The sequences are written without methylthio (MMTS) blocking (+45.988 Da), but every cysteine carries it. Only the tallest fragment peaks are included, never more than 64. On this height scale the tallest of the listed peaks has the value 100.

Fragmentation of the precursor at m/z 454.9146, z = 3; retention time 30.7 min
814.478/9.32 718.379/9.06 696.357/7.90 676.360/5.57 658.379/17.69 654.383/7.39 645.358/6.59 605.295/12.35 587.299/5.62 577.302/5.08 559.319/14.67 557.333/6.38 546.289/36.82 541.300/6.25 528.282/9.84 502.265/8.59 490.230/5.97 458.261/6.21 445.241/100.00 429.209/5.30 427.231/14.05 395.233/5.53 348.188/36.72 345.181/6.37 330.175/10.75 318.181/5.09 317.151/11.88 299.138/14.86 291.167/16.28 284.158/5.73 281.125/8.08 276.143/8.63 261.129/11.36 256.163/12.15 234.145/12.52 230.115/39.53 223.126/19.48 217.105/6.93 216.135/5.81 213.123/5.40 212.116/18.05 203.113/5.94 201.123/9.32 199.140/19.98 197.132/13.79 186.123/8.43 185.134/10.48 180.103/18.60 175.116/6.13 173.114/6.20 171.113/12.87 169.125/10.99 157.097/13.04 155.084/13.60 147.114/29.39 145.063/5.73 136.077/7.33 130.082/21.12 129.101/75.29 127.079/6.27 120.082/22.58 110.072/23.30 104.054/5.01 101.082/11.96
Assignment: IM[+15.9949]KTDLVTPGGSK, firm
Modifications: oxidation on M2 | Chemical formula: C58H103N15O20S | Calculated mass: 1361.7225 Da | Matched intensity: 47% | Bonds covered: 9 of 12 | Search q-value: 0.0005 | Stretches of unproven order: I1-M2, K3-D5
Peak annotations: [(104.054, "immonium M"), (129.101, "y_1-H2O+"), (147.114, "y_1+"), (216.135, "y_2-H2O+"), (223.126, "y_5++"), (234.145, "y_2+"), (261.129, "b_2+"), (291.167, "y_3+"), (330.175, "y_4-H2O+"), (348.188, "y_4+"), (427.231, "y_5-H2O+"), (445.241, "y_5+"), (458.261, "int(KTDL)"), (528.282, "y_6-H2O+"), (541.300, "b_5-CH4SO+"), (546.289, "y_6+"), (577.302, "a_5+"), (605.295, "b_5+"), (645.358, "y_7+"), (654.383, "b_6-CH4SO+"), (718.379, "b_6+")]

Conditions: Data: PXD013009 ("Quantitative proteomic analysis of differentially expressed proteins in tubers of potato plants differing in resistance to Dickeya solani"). This sample is of Solanum tuberosum origin. Conditions of this sample: material: tuber tissue. Digestion enzyme: trypsin. Which instrument? Q Exactive.